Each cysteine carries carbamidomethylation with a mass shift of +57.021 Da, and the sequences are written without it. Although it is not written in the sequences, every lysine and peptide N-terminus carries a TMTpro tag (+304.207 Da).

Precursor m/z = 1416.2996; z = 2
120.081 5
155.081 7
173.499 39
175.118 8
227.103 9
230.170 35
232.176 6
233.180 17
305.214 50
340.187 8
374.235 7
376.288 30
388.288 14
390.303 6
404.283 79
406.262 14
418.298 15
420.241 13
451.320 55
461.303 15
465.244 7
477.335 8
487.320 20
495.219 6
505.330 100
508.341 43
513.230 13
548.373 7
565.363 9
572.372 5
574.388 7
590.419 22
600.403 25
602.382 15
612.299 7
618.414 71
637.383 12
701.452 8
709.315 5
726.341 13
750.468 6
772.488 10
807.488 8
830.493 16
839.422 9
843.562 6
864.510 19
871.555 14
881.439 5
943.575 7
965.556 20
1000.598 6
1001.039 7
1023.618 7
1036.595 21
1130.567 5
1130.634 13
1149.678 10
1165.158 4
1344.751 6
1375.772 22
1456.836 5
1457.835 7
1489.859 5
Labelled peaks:
451.320	y1
508.341	y2
637.383	y3
750.468	y4
807.488	y5
864.510	y6
965.556	y7
1036.595	y8
1149.678	y9
1375.772	y11
404.283	b1
505.330	b2
618.414	b3
772.488	b5
871.555	b6
1130.634	b9
1456.836	b12
487.320	b2-H2O
600.403	b3-H2O
376.288	a1
477.335	a2
590.419	a3
843.562	a6
155.081	PG internal
227.103	PE internal
340.187	LPE internal
513.230	PGVSGD internal
305.214	tag ion
1457.835	b12 isotope
Putative peptide: VTLPGVSGDVNLPEIATGGLEGK
Assignment confidence: 99%
Formula: C113[13C]14H213N27[15N]4O40 | Theoretical neutral mass: 2830.5937 Da | Backbone bonds with an ion: 16 of 22 | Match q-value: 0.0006

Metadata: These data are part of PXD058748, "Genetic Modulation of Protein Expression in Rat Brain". Biological source: Rattus norvegicus. The sample: material: whole brain. Cleavage enzyme: trypsin. Instrument: Orbitrap Fusion (fragmentation by HCD).